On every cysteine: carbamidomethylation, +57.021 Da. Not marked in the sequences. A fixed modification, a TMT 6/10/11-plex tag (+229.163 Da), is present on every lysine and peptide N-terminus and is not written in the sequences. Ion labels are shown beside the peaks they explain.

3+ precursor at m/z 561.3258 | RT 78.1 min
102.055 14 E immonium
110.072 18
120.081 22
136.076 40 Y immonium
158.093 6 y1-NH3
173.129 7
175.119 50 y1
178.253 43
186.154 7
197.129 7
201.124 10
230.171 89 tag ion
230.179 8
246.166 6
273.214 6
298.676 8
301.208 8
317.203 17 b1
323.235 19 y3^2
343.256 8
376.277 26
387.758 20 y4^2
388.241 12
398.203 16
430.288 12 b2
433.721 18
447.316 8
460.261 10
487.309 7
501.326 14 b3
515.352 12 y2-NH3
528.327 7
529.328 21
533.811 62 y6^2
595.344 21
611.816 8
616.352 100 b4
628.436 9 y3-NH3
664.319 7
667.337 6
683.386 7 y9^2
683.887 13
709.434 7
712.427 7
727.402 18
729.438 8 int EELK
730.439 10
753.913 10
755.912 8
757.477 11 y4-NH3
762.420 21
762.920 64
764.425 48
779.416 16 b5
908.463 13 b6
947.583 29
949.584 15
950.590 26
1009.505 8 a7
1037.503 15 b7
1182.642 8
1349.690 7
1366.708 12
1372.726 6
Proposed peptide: SLADYEELKR
Match confidence: 99%
Formula: C69[13C]8H126N16[15N]2O23
Calculated mass: 1680.9452 Da
Bond coverage: 8 of 9
Protein match: AAA ATPase (Dhaf_1718, B8FPV0)
Taxon: Desulfitobacterium hafniense

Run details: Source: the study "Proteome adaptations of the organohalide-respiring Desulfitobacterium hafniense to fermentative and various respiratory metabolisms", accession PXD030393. The sample is from Desulfitobacterium hafniense DCB-2. Sample conditions: strain: DCB-2; material: cells; extract: OFF-Gel peptide fraction; fraction: 03. Protease: trypsin. How were the spectra acquired? On Orbitrap Fusion Lumos, using HCD.